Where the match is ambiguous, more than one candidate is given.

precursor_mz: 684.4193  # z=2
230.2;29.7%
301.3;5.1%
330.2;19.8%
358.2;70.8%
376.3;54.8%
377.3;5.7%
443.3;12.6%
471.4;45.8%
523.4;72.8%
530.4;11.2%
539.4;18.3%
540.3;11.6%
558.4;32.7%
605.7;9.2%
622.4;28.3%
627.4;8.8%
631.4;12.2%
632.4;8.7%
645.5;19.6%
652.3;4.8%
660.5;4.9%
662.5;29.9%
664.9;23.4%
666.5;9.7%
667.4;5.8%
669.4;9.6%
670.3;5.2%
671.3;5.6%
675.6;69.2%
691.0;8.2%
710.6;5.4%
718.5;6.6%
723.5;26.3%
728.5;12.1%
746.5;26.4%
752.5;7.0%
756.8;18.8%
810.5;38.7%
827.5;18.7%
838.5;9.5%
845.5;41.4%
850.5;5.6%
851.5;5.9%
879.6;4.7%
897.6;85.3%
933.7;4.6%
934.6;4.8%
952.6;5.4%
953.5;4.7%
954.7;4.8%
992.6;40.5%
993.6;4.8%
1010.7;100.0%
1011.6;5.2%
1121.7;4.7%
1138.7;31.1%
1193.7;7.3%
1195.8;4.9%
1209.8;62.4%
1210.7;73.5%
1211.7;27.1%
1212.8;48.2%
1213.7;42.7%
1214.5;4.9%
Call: (tmt)-QLSSTVFK(tmt)
Match confidence: very strong, 99%
Also possible: n/a
Modified residues: a TMT 6/10/11-plex tag on the N-terminus and a TMT 6/10/11-plex tag on K8
Chemical formula: C57[13C]8H108N12[15N]2O17
Calculated mass: 1366.8226 Da
Precursor error: +1.1 ppm
Share of listed intensity explained: 59%
Protein's organism: Homo sapiens
Observed mass: 1366.824 Da
What each peak is: 376.3 y1, 523.4 y2, 622.4 y3, 723.5 y4, 810.5 y5, 897.6 y6, 1010.7 y7, 358.2 b1, 471.4 b2, 558.4 b3, 645.5 b4, 746.5 b5, 845.5 b6, 992.6 b7, 879.6 y6-H2O, 627.4 b4-H2O, 728.5 b5-H2O, 827.5 b6-H2O, 330.2 a1, 443.3 a2, 530.4 a3, 718.5 a5, 675.6 p-H2O^2, 377.3 y1+i, 1011.6 y7+i

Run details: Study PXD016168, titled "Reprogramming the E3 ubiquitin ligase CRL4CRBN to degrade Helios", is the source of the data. Sampled organism(s): Homo sapiens. Enzymatic digestion was performed using trypsin. Mass spectrometer Orbitrap Fusion Lumos, fragmentation CID. Low-resolution MS/MS; allow 0.5 m/z on fragment masses.